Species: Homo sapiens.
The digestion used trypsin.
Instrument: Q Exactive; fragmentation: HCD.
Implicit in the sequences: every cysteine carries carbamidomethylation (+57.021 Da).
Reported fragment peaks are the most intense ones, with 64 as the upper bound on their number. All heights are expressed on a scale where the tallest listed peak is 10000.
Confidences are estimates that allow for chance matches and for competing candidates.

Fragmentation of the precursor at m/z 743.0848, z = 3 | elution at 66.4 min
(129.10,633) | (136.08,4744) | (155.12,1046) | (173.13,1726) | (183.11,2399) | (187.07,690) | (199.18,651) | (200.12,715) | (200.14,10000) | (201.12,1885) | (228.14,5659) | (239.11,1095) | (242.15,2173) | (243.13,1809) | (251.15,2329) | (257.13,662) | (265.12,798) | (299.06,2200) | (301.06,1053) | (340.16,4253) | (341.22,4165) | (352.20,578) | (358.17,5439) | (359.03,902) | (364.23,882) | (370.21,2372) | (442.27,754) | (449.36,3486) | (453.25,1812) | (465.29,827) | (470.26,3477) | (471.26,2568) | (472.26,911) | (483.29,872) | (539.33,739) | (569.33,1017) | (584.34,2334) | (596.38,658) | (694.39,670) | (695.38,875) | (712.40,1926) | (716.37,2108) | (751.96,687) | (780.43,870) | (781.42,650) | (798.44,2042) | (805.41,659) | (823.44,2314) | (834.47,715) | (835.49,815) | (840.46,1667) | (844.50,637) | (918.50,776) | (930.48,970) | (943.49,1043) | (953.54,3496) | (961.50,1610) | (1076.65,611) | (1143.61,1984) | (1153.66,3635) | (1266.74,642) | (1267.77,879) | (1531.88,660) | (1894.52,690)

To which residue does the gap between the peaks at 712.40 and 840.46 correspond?
Subtraction gives 128.06, which matches the residue mass of glutamine (Q) (128.06).

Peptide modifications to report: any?
Nope.

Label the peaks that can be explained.
m/z 358.17: y3+
m/z 471.26: y4+
m/z 584.34: y5+
m/z 712.40: y6+
m/z 840.46: y7+
m/z 953.54: y8+
m/z 1153.66: y10+
m/z 1266.74: y11+
m/z 228.14: b2+
m/z 341.22: b3+
m/z 470.26: b4+
m/z 569.33: b5+
m/z 798.44: b7+
m/z 961.50: b8+
m/z 340.16: y3-H2O+
m/z 453.25: y4-H2O+
m/z 694.39: y6-H2O+
m/z 695.38: y6-NH3+
m/z 823.44: y7-NH3+
m/z 780.43: b7-H2O+
m/z 781.42: b7-NH3+
m/z 943.49: b8-H2O+
m/z 1143.61: b10-H2O+
m/z 200.14: a2+
m/z 442.27: a4+
m/z 173.13: int(IS-CO)
m/z 183.11: int(IS-H2O)
m/z 201.12: int(IS)
m/z 239.11: int(HT)
m/z 242.15: int(LQ)
m/z 243.13: int(LE)
m/z 251.15: int(IH)
m/z 257.13: int(QQ)
m/z 265.12: int(TY)
m/z 352.20: int(IHT)
m/z 364.23: int(IIH)
m/z 370.21: int(LQQ)
m/z 465.29: int(IIHT)
m/z 483.29: int(ILQQ)
m/z 136.08: imm(Y)

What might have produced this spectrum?
NLLEVQTYISILQQIIHTT (confidence 98%)